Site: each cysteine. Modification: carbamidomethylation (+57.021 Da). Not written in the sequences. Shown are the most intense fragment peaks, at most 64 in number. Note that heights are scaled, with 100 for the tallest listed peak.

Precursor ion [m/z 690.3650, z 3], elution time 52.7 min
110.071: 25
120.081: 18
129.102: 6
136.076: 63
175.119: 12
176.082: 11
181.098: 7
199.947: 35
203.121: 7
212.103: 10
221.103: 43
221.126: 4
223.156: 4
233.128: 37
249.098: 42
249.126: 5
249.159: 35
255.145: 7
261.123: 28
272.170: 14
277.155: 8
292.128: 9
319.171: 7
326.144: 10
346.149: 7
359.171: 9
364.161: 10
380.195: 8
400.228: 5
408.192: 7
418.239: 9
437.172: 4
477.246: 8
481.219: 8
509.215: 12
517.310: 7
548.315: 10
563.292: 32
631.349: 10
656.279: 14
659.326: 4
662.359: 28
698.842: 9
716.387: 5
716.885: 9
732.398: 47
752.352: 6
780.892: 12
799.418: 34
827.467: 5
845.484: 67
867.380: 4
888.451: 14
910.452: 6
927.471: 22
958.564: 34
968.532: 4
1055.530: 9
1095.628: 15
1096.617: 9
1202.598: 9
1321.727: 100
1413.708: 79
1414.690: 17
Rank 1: IYQNTQPEHIITNVVSGR
Conf.: very strong
Modifications: none
Calculated monoisotopic mass: 2068.0702 Da
Precursor error: +1.5 ppm
Neutral mass: 2068.073 Da
What each peak is:
- y12, 1321.727
- y8, 845.484
- Y immonium, 136.076
- y7, 732.398
- a2, 249.159
- y9, 958.564
- H immonium, 110.071
- y10, 1095.628
- y16-NH3^2, 888.451
- y1, 175.119
- int(PEH), 364.161
- y10^2, 548.315
- y6, 631.349
- int(YQ), 292.128
- y4, 418.239
- y13-NH3^2, 716.885
- int(PEHI), 477.246
- b2, 277.155
- int(PEH-H2O), 346.149
- y5, 517.310
- y3, 319.171
- y13-H2O^2, 716.387
- y4-H2O, 400.228
- y8-H2O, 827.467

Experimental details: The sample is from Apis mellifera. Nurse bee antennae homogenized in liquid nitrogen, urea/thiourea/CHAPS lysis, trypsin digestion, high pH reversed-phase fractionation into 7 fractions; nano-LC-MS/MS on Q Exactive HF with EASY-nLC 1200; label-free quantification in PEAKS. enzyme=trypsin.